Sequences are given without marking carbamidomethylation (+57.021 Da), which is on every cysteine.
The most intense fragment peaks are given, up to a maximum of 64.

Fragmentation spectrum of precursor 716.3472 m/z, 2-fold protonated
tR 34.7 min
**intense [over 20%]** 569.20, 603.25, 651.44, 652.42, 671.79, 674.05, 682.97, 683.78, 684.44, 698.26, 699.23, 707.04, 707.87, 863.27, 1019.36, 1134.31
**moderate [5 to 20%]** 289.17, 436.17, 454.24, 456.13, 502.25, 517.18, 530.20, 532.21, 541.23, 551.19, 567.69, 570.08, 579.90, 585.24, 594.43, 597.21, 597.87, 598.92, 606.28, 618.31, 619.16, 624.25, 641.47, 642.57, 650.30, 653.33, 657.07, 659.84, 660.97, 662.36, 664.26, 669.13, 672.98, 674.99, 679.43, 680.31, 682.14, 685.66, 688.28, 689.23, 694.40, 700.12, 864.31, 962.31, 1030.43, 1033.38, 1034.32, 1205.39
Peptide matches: {"LIADGVM[Oxidation]PSNENR": "80%", "LIADGVMP[Oxidation]SNENR": "20%"}
The doubt is over which residue is modified.
Source protein: Alanine--tRNA ligase (alaS, Q8X3W8)
Location: 294-306
Protein's organism: Escherichia coli
Measured neutral mass: 1430.680 Da
Peak assignments (best match):
y(2) 289.17
y(4) 532.21
y(5) 619.16
y(7) 863.27
y(8) 962.31
y(9) 1019.36
y(10) 1134.31
y(10)^2+ 567.69
y(11) 1205.39
y(11)^2+ 603.25
y(12)^2+ 659.84
b(6) 569.20
b(6)-H2O 551.19
b(7)-H2O 698.26
a(6) 541.23
a(7) 688.28
p-H2O^2+ 707.04
b(6) isotope 570.08
b(7)-H2O isotope 699.23
y(7) isotope 864.31

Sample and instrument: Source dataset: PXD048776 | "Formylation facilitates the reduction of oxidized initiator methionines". The sample is from Escherichia coli. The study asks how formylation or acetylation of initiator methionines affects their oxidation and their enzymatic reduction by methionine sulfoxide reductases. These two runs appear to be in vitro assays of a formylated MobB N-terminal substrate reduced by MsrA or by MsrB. The peptides come from proteins digested with trypsin. The experiment used CID for fragmentation. MS2 resolution: low (0.5 m/z tolerance).